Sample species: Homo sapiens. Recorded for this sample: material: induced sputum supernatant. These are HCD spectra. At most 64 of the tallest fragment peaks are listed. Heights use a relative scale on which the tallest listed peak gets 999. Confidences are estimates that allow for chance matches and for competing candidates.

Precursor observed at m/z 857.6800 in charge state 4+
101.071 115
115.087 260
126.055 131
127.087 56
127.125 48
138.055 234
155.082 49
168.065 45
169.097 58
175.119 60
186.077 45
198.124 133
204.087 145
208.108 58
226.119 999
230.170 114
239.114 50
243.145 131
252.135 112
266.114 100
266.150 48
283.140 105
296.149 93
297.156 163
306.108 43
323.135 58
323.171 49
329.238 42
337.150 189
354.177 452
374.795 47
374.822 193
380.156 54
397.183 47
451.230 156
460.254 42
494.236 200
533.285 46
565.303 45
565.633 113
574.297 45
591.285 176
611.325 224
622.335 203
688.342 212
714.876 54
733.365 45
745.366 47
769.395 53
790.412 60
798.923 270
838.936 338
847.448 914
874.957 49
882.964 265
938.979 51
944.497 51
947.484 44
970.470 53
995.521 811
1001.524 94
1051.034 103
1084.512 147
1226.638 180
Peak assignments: [(175.119, "y1"), (611.325, "y6"), (622.335, "y12++"), (714.876, "y14++"), (798.923, "y16++"), (847.448, "y17++"), (565.303, "y17+++"), (882.964, "y18++"), (995.521, "y20++"), (397.183, "b4"), (494.236, "b5"), (591.285, "b6"), (688.342, "b7"), (970.470, "b11"), (1084.512, "b12"), (944.497, "y9-NH3"), (1001.524, "y10-NH3"), (1226.638, "y12-NH3"), (790.412, "y16-NH3++"), (838.936, "y17-NH3++"), (323.135, "b3-NH3"), (380.156, "b4-NH3"), (127.087, "GP-CO internal"), (155.082, "GP internal"), (169.097, "PA internal"), (198.124, "PQ-CO internal"), (226.119, "PQ internal"), (252.135, "GPP internal"), (266.150, "PPA internal"), (283.140, "PQG internal"), (297.156, "PQA internal"), (323.171, "PPQ internal"), (354.177, "QPQ internal"), (451.230, "PPAGQ internal"), (460.254, "PPPPA internal"), (574.297, "PQGPPP internal"), (101.071, "imm Q")]
First choice: NPQGPPPPAGGNPQQ[Deamidated]PQAPPAGQPQGPPRPPQGGR
Chance of being right: 30%
Alternative assignments: NPQGPPPPAGGNPQ[Deamidated]QPQAPPAGQPQGPPRPPQGGR (25%); NPQGPPPPAGGN[Deamidated]PQQPQAPPAGQPQGPPRPPQGGR (15%); NPQGPPPPAGGNPQQPQAPPAGQPQGPPRPPQGGR selected as M+1 (15%)
Observed mass: 3426.691 Da